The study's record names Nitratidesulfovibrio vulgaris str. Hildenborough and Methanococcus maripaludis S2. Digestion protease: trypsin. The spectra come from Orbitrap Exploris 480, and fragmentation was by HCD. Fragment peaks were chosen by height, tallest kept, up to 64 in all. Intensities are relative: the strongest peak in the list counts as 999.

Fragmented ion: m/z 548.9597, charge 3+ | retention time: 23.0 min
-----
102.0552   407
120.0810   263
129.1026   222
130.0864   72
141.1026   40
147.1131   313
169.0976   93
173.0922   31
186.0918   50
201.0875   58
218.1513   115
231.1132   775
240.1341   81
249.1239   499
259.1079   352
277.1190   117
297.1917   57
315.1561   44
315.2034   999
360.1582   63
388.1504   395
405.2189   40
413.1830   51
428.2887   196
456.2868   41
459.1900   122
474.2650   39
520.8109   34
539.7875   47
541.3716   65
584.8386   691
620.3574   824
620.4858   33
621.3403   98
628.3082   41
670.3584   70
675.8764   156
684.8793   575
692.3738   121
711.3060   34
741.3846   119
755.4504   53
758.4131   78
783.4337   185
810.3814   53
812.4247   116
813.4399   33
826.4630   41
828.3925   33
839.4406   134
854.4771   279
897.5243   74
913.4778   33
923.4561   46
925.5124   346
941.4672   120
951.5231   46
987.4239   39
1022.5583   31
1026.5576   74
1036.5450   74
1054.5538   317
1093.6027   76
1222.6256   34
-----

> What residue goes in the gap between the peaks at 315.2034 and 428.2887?
A difference of 113.0853 is observed; it matches leucine or isoleucine (L/I), residue mass 113.0841.

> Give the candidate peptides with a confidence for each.
1) EFEAAGERDVILPAK	99%

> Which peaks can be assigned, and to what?
m/z 102.0552: a1
m/z 120.0810: immonium F
m/z 129.1026: y1-H2O
m/z 130.0864: y1-NH3
m/z 141.1026: internal-PA-CO
m/z 147.1131: y1
m/z 169.0976: internal-PA
m/z 173.0922: internal-EA-CO
m/z 201.0875: internal-EA
m/z 218.1513: y2
m/z 249.1239: a2
m/z 259.1079: b2-H2O
m/z 277.1190: b2
m/z 297.1917: y3-H2O
m/z 315.2034: y3
m/z 388.1504: b3-H2O
m/z 428.2887: y4
m/z 456.2868: y8^2+
m/z 459.1900: b4-H2O
m/z 520.8109: y9^2+
m/z 541.3716: y5
m/z 584.8386: y11^2+
m/z 620.3574: y12^2+
m/z 675.8764: y13-H2O^2+
m/z 684.8793: y13^2+
m/z 758.4131: y14^2+
m/z 987.4239: b9-H2O
Another precursor seems to contribute: EKFAFAERV/2 at m/z 548.79, with y4 474.2650, y5 621.3403, y6 692.3738, y7 839.4406